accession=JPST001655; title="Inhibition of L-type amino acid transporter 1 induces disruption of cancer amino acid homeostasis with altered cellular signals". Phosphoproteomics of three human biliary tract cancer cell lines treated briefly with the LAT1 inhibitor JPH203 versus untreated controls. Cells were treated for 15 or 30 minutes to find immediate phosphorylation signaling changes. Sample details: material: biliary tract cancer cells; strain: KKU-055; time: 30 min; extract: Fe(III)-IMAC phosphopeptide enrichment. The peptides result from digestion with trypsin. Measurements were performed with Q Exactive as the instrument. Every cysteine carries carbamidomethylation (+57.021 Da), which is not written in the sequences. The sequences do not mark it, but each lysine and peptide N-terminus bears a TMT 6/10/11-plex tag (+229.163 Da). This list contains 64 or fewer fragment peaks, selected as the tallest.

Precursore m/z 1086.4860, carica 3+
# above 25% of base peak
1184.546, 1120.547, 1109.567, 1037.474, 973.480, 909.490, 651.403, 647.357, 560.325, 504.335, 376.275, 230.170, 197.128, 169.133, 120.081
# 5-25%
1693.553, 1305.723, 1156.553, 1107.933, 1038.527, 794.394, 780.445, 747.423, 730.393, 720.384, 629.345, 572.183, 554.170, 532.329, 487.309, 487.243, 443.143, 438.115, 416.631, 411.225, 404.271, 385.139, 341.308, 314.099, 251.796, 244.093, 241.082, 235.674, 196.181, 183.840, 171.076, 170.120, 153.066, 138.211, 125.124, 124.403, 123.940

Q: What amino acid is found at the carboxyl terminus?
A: K, that is, lysine.

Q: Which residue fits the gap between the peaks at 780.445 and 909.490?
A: Measured gap 129.045 versus residue mass 129.043: a match to glutamate (E).

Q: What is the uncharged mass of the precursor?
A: By the relation M = (m/z − 1.00728) × 3, M is 3256.436 Da.

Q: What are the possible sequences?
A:
#1 TTQSM[+15.9949]QDFPVVDS[+79.9663]EEEAEEEFQK [almost certain, 99%]

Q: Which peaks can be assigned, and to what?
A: 120.081 (imm F); 169.133 (int PV-CO); 197.128 (int PV); 230.170 (cleaved tag); 244.093 (int QD); 376.275 (y1); 404.271 (a2); 411.225 (int PVVD); 487.309 (y2-NH3); 504.335 (y2); 532.329 (a3); 560.325 (b3); 629.345 (b4-H2O); 647.357 (b4); 651.403 (y3); 730.393 (b5-CH4SO); 780.445 (y4); 794.394 (b5); 909.490 (y5); 973.480 (b7-CH4SO); 1037.474 (b7); 1038.527 (y6); 1109.567 (y7); 1120.547 (b8-CH4SO); 1156.553 (a8); 1184.546 (b8)

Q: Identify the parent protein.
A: Tuftelin-interacting protein 11 (TFIP11, Q9UBB9), residues 198 to 220.

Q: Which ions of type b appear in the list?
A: b3, b4, b5, b7 and b8.

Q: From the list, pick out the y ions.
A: y1, y2, y3, y4, y5, y6 and y7.